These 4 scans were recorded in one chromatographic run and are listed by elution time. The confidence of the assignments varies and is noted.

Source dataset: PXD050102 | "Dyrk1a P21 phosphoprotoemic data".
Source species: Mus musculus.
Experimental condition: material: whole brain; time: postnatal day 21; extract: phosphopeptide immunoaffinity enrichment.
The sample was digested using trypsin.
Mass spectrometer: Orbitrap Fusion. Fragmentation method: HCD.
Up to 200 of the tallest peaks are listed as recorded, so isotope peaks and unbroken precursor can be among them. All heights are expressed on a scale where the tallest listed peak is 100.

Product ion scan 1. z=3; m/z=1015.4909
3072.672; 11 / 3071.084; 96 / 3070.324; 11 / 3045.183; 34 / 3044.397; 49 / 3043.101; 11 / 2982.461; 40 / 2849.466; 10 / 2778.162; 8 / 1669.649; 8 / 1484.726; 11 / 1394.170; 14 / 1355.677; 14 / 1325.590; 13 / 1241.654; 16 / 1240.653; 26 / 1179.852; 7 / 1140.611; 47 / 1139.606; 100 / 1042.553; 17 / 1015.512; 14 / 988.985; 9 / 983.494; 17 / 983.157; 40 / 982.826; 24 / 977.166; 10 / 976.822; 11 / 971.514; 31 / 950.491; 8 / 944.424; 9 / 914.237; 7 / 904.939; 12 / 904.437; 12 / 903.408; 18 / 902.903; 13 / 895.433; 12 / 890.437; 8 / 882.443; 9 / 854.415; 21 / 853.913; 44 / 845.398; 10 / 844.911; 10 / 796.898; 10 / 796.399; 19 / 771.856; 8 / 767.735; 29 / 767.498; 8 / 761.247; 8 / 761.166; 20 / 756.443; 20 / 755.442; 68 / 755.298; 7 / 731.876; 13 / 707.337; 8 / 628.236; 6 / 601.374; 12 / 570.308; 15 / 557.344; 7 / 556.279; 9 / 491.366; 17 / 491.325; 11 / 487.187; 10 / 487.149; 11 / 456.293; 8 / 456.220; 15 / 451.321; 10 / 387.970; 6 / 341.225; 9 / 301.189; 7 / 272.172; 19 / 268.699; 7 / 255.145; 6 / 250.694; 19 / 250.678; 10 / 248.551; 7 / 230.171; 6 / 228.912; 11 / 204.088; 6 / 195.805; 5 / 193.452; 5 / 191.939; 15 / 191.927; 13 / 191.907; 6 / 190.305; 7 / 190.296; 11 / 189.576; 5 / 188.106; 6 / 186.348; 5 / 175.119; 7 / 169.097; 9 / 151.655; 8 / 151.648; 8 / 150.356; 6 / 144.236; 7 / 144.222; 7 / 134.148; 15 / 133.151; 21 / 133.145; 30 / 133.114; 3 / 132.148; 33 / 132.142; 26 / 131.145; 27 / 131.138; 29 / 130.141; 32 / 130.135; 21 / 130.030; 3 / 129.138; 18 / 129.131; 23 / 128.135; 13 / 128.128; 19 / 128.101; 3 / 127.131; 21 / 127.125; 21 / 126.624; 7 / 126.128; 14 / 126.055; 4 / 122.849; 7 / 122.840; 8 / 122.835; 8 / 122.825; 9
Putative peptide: [+304.2071]-RAS[+79.9663]ETLSGTGSEEDTPASEPTTALPR
ID confidence: about even
Runners-up: [+304.2071]-RASETLS[+79.9663]GTGSEEDTPASEPTTALPR [less likely]; [+304.2071]-RASETLSGTGS[+79.9663]EEDTPASEPTTALPR [less likely]; [+304.2071]-RASET[+79.9663]LSGTGSEEDTPASEPTTALPR [less likely]
The peaks do not settle the modification site.
Annotated peaks (top candidate): 126.128 [reporter], 127.125 [reporter], 127.131 [reporter], 128.128 [reporter], 128.135 [reporter], 129.131 [reporter], 129.138 [reporter], 130.135 [reporter], 130.141 [reporter], 131.138 [reporter], 131.145 [reporter], 132.142 [reporter], 132.148 [reporter], 133.145 [reporter], 133.151 [reporter], 134.148 [reporter], 169.097 [internal PA], 175.119 [y1], 255.145 [y2-NH3], 272.172 [y2], 301.189 [b3-H3PO4++], 456.220 [b5-H2O++], 456.293 [y4], 556.279 [b7-H2O++], 557.344 [y5], 570.308 [y11++], 601.374 [b3-H3PO4], 707.337 [b11-H2O++], 731.876 [b12-H3PO4++], 755.442 [y7], 756.443 [y7 13C], 771.856 [b12-H2O++], 796.399 [b13-H3PO4++], 796.898 [b13-H3PO4++ 13C], 853.913 [b14-H3PO4++], 854.415 [b14-H3PO4++ 13C], 902.903 [b14++], 903.408 [b14++ 13C], 904.437 [b15-H3PO4++], 904.939 [b15-H3PO4++ 13C], 944.424 [b15-H2O++], 971.514 [y9], 982.826 [parent-H3PO4+++], 983.157 [parent-H3PO4+++ 13C], 983.494 [parent-H3PO4+++ 13C2], 1042.553 [y10], 1139.606 [y11], 1140.611 [y11 13C], 1240.653 [y12], 1241.654 [y12 13C], 1355.677 [y13], 1484.726 [y14]

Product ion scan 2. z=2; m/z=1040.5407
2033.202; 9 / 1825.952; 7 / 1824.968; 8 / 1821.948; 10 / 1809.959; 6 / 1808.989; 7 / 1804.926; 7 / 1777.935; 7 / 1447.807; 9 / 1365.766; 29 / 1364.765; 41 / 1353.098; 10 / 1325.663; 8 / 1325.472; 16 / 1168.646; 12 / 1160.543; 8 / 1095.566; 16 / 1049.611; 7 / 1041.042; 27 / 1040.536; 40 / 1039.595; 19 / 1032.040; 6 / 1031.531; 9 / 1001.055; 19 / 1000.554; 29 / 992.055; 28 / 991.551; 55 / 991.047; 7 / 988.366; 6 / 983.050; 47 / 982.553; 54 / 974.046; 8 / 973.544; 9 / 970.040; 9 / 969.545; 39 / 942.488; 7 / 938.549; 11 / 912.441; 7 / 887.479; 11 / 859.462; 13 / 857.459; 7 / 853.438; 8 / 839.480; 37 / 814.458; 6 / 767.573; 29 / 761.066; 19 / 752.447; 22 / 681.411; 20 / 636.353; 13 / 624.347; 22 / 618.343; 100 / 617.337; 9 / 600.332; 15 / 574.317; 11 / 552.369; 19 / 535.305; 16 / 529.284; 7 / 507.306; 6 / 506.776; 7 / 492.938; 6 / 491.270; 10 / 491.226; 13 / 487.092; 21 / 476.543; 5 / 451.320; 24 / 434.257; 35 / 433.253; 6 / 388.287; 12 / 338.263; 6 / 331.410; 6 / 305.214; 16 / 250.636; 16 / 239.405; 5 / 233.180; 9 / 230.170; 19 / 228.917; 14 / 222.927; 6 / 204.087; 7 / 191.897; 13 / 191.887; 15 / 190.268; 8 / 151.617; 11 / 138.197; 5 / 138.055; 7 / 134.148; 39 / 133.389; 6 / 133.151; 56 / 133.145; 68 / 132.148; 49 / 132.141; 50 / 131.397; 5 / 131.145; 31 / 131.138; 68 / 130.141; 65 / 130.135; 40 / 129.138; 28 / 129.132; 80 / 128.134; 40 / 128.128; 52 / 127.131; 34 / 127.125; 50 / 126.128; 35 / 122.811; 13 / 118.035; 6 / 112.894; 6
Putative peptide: [+304.2071]-ETT[+79.9663]PVETVSAETK[+304.2071]
ID confidence: almost certain
Annotated peaks: 126.128 [reporter], 127.125 [reporter], 127.131 [reporter], 128.128 [reporter], 128.134 [reporter], 129.132 [reporter], 129.138 [reporter], 130.135 [reporter], 130.141 [reporter], 131.138 [reporter], 131.145 [reporter], 132.141 [reporter], 132.148 [reporter], 133.145 [reporter], 133.151 [reporter], 134.148 [reporter], 305.214 [whole tag], 434.257 [b1], 451.320 [y1], 507.306 [a2], 535.305 [b2], 552.369 [y2], 618.343 [b3-H3PO4], 681.411 [y3], 752.447 [y4], 814.458 [b5-H3PO4], 839.480 [y5], 912.441 [b5], 938.549 [y6], 991.551 [parent-H3PO4++], 992.055 [parent-H3PO4++ 13C], 1031.531 [parent-H2O++], 1032.040 [parent-H2O++ 13C], 1040.536 [parent++], 1041.042 [parent++ 13C], 1168.646 [y8], 1364.765 [y10], 1365.766 [y10 13C], 1447.807 [y11-H3PO4]

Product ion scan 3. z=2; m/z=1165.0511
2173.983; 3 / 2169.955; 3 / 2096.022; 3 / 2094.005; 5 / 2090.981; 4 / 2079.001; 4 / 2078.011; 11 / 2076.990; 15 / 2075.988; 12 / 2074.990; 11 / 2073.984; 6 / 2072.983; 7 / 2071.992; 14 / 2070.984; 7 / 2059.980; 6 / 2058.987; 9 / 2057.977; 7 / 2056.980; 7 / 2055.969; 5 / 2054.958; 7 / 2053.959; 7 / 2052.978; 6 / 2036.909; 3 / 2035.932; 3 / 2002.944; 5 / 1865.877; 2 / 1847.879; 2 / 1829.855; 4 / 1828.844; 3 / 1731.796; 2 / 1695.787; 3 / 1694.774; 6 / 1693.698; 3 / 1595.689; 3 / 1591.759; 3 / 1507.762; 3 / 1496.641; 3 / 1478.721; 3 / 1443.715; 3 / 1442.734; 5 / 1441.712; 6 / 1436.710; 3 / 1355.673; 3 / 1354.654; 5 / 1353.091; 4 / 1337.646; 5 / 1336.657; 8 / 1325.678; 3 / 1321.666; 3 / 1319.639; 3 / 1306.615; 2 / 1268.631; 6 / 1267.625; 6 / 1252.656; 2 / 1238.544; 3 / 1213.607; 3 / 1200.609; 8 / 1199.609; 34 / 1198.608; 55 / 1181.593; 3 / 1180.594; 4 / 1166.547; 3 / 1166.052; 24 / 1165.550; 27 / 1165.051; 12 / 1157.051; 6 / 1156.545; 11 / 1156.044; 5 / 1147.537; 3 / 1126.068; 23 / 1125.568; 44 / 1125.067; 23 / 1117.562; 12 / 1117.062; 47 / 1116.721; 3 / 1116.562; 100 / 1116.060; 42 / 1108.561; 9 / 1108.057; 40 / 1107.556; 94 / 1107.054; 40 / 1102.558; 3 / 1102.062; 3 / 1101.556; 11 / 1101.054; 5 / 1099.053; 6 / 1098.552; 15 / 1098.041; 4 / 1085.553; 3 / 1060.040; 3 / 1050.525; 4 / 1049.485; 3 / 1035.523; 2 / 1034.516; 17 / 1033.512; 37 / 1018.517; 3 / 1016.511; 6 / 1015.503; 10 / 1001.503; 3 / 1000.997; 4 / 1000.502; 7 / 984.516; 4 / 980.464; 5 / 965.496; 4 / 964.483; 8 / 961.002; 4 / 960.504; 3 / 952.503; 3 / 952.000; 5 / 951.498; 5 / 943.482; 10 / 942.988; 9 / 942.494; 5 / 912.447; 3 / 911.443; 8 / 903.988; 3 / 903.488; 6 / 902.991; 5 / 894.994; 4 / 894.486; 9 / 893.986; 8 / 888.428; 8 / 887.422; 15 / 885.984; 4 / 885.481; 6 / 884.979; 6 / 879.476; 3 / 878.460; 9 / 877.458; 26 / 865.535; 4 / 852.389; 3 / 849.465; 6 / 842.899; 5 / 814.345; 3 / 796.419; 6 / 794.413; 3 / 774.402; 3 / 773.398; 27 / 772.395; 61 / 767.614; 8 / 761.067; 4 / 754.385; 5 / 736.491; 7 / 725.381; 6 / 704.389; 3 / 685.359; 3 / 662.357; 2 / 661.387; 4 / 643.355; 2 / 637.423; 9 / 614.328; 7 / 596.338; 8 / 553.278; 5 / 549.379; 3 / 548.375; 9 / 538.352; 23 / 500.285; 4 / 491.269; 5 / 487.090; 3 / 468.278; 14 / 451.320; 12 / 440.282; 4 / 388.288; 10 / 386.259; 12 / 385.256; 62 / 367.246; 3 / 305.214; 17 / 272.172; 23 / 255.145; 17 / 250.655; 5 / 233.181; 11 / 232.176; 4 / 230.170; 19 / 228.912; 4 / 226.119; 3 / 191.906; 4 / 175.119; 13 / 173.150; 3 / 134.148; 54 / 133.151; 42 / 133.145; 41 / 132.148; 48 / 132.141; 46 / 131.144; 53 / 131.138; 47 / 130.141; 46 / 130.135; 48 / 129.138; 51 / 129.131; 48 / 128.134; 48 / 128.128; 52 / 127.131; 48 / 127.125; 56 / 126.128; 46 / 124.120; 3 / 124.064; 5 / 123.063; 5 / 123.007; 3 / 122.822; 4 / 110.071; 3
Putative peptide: [+42.0106]-ATDDK[+304.2071]SS[+79.9663]PTLDSANDLPR
ID confidence: almost certain
Annotated peaks: 126.128 [reporter], 127.125 [reporter], 127.131 [reporter], 128.128 [reporter], 128.134 [reporter], 129.131 [reporter], 129.138 [reporter], 130.135 [reporter], 130.141 [reporter], 131.138 [reporter], 131.144 [reporter], 132.141 [reporter], 132.148 [reporter], 133.145 [reporter], 133.151 [reporter], 134.148 [reporter], 175.119 [y1], 255.145 [y2-NH3], 272.172 [y2], 305.214 [whole tag], 367.246 [y3-H2O], 385.256 [y3], 386.259 [y3 13C], 500.285 [y4], 614.328 [y5], 685.359 [y6], 754.385 [y7-H2O], 772.395 [y7], 773.398 [y7 13C], 774.402 [y7 13C2], 849.465 [a5], 877.458 [b5], 878.460 [b5 13C], 887.422 [y8], 888.428 [y8 13C], 893.986 [y14-H3PO4++], 894.486 [y14-H3PO4++ 13C], 894.994 [y14-H3PO4++ 13C2], 951.498 [y15-H3PO4++], 952.000 [y15-H3PO4++ 13C], 952.503 [y15-H3PO4++ 13C2], 964.483 [b6], 1000.502 [y9], 1001.503 [y9 13C], 1033.512 [b7-H3PO4], 1034.516 [b7-H3PO4 13C], 1035.523 [b7-H3PO4 13C2], 1049.485 [y16-NH3++], 1101.556 [y10], 1102.558 [y10 13C], 1116.060 [parent-H3PO4++], 1116.562 [parent-H3PO4++ 13C], 1117.062 [parent-H3PO4++ 13C2], 1117.562 [parent-H3PO4++ 13C3], 1156.044 [parent-H2O++], 1156.545 [parent-NH3++], 1157.051 [parent-NH3++ 13C], 1165.051 [parent++], 1165.550 [parent++ 13C], 1166.052 [parent++ 13C2], 1166.547 [parent++ 13C3], 1180.594 [y11-H2O], 1181.593 [y11-H2O 13C], 1198.608 [y11], 1199.609 [y11 13C], 1200.609 [y11 13C2], 1267.625 [y12-H3PO4], 1268.631 [y12-H3PO4 13C], 1354.654 [y13-H3PO4], 2056.980 [b17-H3PO4], 2057.977 [b17-H3PO4 13C], 2058.987 [b17-H3PO4 13C2], 2059.980 [b17-H3PO4 13C3]

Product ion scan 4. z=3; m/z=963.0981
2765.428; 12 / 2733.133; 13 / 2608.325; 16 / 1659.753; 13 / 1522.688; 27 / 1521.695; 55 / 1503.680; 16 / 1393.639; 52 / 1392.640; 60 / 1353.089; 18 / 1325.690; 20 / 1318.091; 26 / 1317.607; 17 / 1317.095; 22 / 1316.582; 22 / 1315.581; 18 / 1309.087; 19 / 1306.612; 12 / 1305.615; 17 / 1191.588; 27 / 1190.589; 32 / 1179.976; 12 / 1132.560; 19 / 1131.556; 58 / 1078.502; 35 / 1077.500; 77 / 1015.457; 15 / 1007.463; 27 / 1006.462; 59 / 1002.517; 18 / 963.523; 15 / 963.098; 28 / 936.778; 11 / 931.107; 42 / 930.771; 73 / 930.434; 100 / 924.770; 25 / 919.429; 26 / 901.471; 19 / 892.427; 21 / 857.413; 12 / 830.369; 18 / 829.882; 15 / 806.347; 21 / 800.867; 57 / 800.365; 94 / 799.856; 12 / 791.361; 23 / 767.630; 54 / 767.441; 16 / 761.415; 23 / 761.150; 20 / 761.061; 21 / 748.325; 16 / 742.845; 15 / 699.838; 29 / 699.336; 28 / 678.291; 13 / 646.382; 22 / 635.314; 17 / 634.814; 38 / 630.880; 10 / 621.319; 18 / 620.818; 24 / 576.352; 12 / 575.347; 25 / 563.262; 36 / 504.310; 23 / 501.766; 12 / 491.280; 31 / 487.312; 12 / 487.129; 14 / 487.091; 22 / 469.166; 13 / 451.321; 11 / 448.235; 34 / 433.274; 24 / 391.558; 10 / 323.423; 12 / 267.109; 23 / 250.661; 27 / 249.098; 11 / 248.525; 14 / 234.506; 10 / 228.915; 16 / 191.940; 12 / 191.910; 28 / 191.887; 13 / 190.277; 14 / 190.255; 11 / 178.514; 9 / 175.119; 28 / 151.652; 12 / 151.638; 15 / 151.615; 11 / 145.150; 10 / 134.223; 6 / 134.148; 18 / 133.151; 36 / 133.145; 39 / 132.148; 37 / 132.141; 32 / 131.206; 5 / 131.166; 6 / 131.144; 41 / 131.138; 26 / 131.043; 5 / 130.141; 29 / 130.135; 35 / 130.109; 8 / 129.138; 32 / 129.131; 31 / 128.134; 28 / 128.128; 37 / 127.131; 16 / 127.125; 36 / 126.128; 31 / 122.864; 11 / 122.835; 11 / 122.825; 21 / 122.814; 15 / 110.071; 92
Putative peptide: [+304.2071]-QAAADS[+79.9663]ATEHESDIASLQDDLC[+57.0215]R
ID confidence: highly likely
Annotated peaks: 110.071 [imm H], 126.128 [reporter], 127.125 [reporter], 127.131 [reporter], 128.128 [reporter], 128.134 [reporter], 129.131 [reporter], 129.138 [reporter], 130.135 [reporter], 130.141 [reporter], 131.138 [reporter], 131.144 [reporter], 132.141 [reporter], 132.148 [reporter], 133.145 [reporter], 133.151 [reporter], 134.148 [reporter], 175.119 [y1], 249.098 [internal EH-H2O], 267.109 [internal EH], 433.274 [b1], 448.235 [y3], 469.166 [internal HESD], 504.310 [b2], 563.262 [y4], 575.347 [b3], 576.352 [b3 13C], 634.814 [b10-H3PO4++], 635.314 [b10-H3PO4++ 13C], 646.382 [b4], 678.291 [y5], 699.336 [b11-H3PO4++], 699.838 [b11-H3PO4++ 13C], 742.845 [b12-H3PO4++], 748.325 [b11++], 761.415 [b5], 800.365 [b13-H3PO4++], 800.867 [b13-H3PO4++ 13C], 806.347 [y6], 829.882 [y14++], 892.427 [b15-H3PO4++], 901.471 [b7-H3PO4], 919.429 [y7], 930.434 [parent-H3PO4+++], 930.771 [parent-H3PO4+++ 13C], 931.107 [parent-H3PO4+++ 13C2], 963.098 [parent+++], 1002.517 [b8-H3PO4], 1006.462 [y8], 1007.463 [y8 13C], 1077.500 [y9], 1078.502 [y9 13C], 1131.556 [b9-H3PO4], 1132.560 [b9-H3PO4 13C], 1190.589 [y10], 1191.588 [y10 13C], 1305.615 [y11], 1306.612 [y11 13C], 1392.640 [y12], 1393.639 [y12 13C], 1503.680 [y13-H2O], 1521.695 [y13], 1522.688 [y13 13C]